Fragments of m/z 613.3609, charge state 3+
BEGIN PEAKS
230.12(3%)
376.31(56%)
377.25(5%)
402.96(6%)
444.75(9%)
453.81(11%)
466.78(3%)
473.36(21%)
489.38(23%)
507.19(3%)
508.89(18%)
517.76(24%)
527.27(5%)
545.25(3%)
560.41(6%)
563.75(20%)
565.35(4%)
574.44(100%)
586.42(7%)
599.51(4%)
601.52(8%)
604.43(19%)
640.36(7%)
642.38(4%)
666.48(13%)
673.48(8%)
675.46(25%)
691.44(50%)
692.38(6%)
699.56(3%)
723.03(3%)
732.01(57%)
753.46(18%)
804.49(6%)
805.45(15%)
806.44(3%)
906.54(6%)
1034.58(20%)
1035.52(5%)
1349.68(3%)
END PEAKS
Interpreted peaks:
y(1) +K(tmt)	376.31
y(2) +L	489.38
y(3) +D	604.43
y(4) +S	691.44
y(5) +I	804.49
y(5)++	402.96
y(6)++ +Q	466.78
b(4)	642.38
b(5) +Y	805.45
b(6) +T	906.54
b(6)++	453.81
b(7) +Q	1034.58
b(8)++ +I	574.44
b(10) +SD	1349.68
b(10)++	675.46
b(11)++ +L	732.01
y(3)-H2O	586.42
y(4)-H2O	673.48
b(6)-H2O++	444.75
b(8)-H2O++	565.35
b(10)-H2O++	666.48
b(11)-H2O++	723.03
b(7)++ or y(7)++	517.76
y(1) iso1	377.25
y(4) iso1	692.38
b(5) iso1	806.44
b(7) iso1	1035.52
Best candidate: (tmt)-LLDAYTQISDLK(tmt) - firm
Chemical formula: C78[13C]8H142N16[15N]2O25; Mass error: +0.3 ppm; Bond coverage: 8 of 11; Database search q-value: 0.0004; From protein: M-phase phosphoprotein 9 (MPHOSPH9, Q99550); Location: 773-784; Organism: Homo sapiens

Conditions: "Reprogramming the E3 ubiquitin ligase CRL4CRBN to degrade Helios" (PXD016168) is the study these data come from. The biological source of the sample is Homo sapiens. Conditions of this sample: run type: fraction series; strain: Jurkat; material: cells; health: T-cell acute lymphoblastic leukemia cell line; time: 4 hours; tmt channels: vehicle (DMSO) x3, ALV1 1 µM, ALV2 1 µM; fraction: 2. Proteolysis was carried out with trypsin. Peptides were fragmented with CID and the spectra were recorded on Orbitrap Fusion Lumos. Fragment tolerance: 0.5 m/z.